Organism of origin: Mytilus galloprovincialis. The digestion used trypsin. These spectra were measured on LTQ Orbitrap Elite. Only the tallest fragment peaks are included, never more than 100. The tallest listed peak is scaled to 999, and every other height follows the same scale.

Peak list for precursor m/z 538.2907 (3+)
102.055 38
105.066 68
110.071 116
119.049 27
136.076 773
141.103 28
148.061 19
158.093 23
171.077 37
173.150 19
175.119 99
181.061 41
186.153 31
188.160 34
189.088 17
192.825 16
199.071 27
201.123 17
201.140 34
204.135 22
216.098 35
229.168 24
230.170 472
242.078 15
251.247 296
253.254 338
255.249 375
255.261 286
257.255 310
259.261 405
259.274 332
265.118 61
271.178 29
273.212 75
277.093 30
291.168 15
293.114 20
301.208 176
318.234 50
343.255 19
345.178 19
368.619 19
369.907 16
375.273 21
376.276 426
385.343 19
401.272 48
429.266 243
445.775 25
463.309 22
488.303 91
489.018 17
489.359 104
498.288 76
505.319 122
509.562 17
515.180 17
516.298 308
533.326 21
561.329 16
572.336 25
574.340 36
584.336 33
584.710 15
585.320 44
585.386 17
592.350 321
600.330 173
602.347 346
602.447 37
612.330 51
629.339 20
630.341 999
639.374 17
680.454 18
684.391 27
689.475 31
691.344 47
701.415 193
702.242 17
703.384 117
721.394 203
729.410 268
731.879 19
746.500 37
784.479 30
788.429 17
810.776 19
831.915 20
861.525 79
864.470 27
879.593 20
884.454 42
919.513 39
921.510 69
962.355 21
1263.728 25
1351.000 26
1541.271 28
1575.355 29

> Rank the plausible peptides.
  [+229.1629]-AQSNVYESEK[+229.1629], 99%

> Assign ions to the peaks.
102.055 -> Imm-E; 136.076 -> Imm-Y; 216.098 -> int. QS; 230.170 -> tag ion; 265.118 -> int. YE-CO; 273.212 -> a1; 293.114 -> int. YE; 301.208 -> b1; 376.276 -> y1; 401.272 -> a2; 429.266 -> b2; 488.303 -> a3; 498.288 -> b3-H2O; 505.319 -> y2; 516.298 -> b3; 574.340 -> y3-H2O; 592.350 -> y3; 602.347 -> a4; 612.330 -> b4-H2O; 630.341 -> b4; 701.415 -> a5; 703.384 -> y4-H2O; 721.394 -> y4; 729.410 -> b5; 884.454 -> y5

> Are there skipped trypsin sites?
No missed cleavages.